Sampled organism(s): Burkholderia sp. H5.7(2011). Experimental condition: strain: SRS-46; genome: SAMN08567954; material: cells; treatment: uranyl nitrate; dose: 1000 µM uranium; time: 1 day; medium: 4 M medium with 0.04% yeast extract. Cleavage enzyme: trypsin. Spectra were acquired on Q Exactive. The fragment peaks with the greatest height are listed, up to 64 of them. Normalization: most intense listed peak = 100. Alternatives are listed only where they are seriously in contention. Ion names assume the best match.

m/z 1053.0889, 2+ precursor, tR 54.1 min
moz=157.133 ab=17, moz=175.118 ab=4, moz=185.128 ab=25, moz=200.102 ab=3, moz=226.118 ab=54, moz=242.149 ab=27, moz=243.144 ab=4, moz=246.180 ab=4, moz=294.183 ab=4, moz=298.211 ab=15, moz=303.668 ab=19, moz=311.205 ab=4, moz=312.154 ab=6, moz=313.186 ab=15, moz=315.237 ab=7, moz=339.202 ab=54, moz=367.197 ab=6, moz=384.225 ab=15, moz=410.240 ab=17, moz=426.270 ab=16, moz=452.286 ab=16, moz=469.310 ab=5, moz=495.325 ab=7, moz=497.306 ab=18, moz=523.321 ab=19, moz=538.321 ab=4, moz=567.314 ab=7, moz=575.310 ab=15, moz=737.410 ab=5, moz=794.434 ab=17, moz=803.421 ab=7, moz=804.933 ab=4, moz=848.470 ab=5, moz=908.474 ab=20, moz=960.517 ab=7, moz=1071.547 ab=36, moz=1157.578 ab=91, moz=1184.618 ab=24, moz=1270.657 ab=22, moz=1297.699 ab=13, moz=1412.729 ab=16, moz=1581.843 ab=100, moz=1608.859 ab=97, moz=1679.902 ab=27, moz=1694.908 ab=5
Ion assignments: 157.133 is a2 | 185.128 is b2 | 246.180 is y2 | 298.211 is b3 | 312.154 is internal PVD | 313.186 is internal LQA | 410.240 is internal LQAP | 426.270 is b4 | 469.310 is a5 | 497.306 is b5 | 538.321 is internal PVDLL | 567.314 is y5 | 737.410 is y7 | 794.434 is y8 | 804.933 is y15^2 | 908.474 is y9 | 1071.547 is y10 | 1184.618 is y11 | 1297.699 is y12 | 1412.729 is y13 | 1608.859 is y15 | 1679.902 is y16
Best match: AILQAPVDLLYNGGIGTYVK, high
PTMs: none | Elemental formula: C98H157N23O28 | Mass error: +3.0 ppm | Explained intensity: 45% | Cleavages seen: 13 of 19 | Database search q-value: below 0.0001 | Order taken from the database: A1-I2, P6-V7, G14-I15, G16-Y18, V19-K20